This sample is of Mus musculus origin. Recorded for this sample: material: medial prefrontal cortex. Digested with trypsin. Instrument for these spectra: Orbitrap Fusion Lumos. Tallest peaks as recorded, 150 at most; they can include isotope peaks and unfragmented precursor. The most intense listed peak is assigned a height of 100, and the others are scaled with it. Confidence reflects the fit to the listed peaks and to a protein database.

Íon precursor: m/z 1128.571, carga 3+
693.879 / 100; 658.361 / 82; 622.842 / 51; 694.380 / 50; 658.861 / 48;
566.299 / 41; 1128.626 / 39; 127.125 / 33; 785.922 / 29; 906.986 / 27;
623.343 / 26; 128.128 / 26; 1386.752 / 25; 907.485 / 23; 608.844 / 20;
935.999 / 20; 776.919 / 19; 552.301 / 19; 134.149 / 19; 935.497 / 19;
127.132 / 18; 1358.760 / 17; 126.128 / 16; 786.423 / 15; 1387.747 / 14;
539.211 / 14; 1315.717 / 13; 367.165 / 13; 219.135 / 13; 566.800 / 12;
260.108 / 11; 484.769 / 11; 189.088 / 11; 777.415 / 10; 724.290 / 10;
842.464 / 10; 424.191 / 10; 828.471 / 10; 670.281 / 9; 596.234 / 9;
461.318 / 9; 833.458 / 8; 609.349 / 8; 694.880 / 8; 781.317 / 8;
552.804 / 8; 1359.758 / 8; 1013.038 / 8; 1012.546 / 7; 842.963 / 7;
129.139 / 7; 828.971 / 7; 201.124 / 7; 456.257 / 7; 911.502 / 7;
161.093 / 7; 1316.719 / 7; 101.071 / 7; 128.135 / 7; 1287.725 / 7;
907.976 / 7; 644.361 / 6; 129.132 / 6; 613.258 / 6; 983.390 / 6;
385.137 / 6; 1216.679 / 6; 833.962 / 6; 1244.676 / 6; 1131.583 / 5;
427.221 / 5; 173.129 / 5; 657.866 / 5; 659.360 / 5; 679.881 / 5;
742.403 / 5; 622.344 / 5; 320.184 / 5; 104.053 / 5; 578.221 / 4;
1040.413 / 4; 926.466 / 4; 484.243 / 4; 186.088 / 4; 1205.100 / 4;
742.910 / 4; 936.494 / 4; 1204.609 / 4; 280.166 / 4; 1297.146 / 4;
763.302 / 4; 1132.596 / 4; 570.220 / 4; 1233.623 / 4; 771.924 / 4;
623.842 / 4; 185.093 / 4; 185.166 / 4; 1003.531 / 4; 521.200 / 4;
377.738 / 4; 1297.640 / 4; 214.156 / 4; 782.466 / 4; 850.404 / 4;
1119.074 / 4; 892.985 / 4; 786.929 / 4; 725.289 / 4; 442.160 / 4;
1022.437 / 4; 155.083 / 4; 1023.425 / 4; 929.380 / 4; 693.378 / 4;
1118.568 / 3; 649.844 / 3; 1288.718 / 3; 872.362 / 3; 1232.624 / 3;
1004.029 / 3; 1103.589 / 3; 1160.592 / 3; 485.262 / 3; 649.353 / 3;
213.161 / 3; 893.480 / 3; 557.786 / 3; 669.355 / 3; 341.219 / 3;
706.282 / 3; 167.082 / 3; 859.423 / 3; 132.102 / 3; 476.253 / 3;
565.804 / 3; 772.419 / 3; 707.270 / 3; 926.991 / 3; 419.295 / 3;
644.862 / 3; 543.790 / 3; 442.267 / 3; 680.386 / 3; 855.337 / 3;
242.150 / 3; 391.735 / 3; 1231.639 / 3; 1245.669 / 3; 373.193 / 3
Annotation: 219.14 [y2 +SL], 320.18 [y3 +T], 461.32 [b1 +[+304.2071]-R], 782.47 [b4 +PSH], 391.74 [b4^2], 911.50 [b5 +E], 456.26 [b5^2], 484.77 [b6^2 +G], 1131.58 [b7 +Y], 566.30 [b7^2], 1244.68 [b8 +L], 622.84 [b8^2], 1315.72 [b9 +A], 658.36 [b9^2], 1386.75 [b10 +A], 693.88 [b10^2], 742.40 [b11^2 +P], 785.92 [b12^2 +S], 842.46 [b13^2 +L], 906.99 [b14^2 +E], 935.50 [b15^2 +G], 1118.57 [b19^2], 1204.61 [b21^2 +GD], 1297.15 [b23^2 +GQ], 201.12 [y2-H2O], 476.25 [b6-NH3^2], 557.79 [b7-NH3^2], 649.35 [b9-H2O^2], 649.84 [b9-NH3^2], 776.92 [b12-H2O^2], 833.46 [b13-H2O^2], 926.99 [b15-NH3^2], 1003.53 [b17-H2O^2], 1216.68 [a8], 1287.73 [a9], 1358.76 [a10], 155.08 [internal GP], 161.09 [internal TS-CO], 167.08 [internal PS-H2O], 185.09 [internal PS], 185.17 [internal LV-CO], 186.09 [internal GQ], 189.09 [internal TS], 213.16 [internal LV], 214.16 [internal QL-CO], 242.15 [internal QL], 260.11 [internal QM], 341.22 [internal QLV], 367.17 [internal PGPD], 373.19 [internal MQL], 385.14 [internal PDGD], 427.22 [internal PSLE], 442.16 [internal PDGDG], 442.27 [internal QLVT], 484.24 [internal PSLEG], 539.21 [internal PGPDGD], 570.22 [internal PDGDGQ], 101.07 [imm Q], 104.05 [imm M], 126.13 [reporter ion], 127.13 [reporter ion], 127.13 [reporter ion], 128.13 [reporter ion], 128.14 [reporter ion], 129.13 [reporter ion], 129.14 [reporter ion], 134.15 [reporter ion], 566.80 [b7^2 13C], 623.34 [b8^2 13C], 623.84 [b8^2 13C2], 658.86 [b9^2 13C], 659.36 [b9^2 13C2], 694.38 [b10^2 13C], 694.88 [b10^2 13C2], 742.91 [b11^2 13C], 777.42 [b12-H2O^2 13C], 786.42 [b12^2 13C], 786.93 [b12^2 13C2], 833.96 [b13-H2O^2 13C], 842.96 [b13^2 13C], 907.49 [b14^2 13C], 936.00 [b15^2 13C], 936.49 [b15^2 13C2], 1004.03 [b17-H2O^2 13C], 1119.07 [b19^2 13C], 1132.60 [b7 13C], 1245.67 [b8 13C], 1288.72 [a9 13C], 1297.64 [b23^2 13C], 1316.72 [b9 13C], 1359.76 [a10 13C], 1387.75 [b10 13C]
Assignment: [+304.2071]-RPSHEGYLAAPSLEGPGPDGDGQMQLVTSL - 99%
Molecular formula: C140[13C]7H232N38[15N]2O49S | Monoisotopic mass: 3382.6788 Da | Cleavages seen: 18 of 29 | Protein's organism: Mus musculus | Measured neutral mass: 3382.691 Da